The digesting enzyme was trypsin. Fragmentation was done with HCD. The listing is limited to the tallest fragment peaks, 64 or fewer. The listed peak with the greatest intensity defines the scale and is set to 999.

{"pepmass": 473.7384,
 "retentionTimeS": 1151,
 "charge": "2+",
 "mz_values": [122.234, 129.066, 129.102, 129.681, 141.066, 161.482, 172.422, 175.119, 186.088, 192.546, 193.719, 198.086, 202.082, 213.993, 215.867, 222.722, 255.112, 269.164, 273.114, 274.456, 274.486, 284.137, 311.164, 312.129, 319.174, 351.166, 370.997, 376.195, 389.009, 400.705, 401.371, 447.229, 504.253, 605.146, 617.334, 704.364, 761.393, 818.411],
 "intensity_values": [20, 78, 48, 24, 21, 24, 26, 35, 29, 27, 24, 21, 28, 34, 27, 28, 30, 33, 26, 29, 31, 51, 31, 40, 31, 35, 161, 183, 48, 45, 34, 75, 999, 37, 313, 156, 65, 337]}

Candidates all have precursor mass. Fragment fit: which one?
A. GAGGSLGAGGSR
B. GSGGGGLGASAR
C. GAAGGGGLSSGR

A

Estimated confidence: very strong, 99%
Fragment matches:
504.25  y6
818.41  y10
617.33  y7
376.20  y4
704.36  y8
129.07  b2
447.23  y5
761.39  y9
400.71  y10-H2O++
312.13  b5-H2O
175.12  y1
319.17  y3
186.09  b3
202.08  int GGS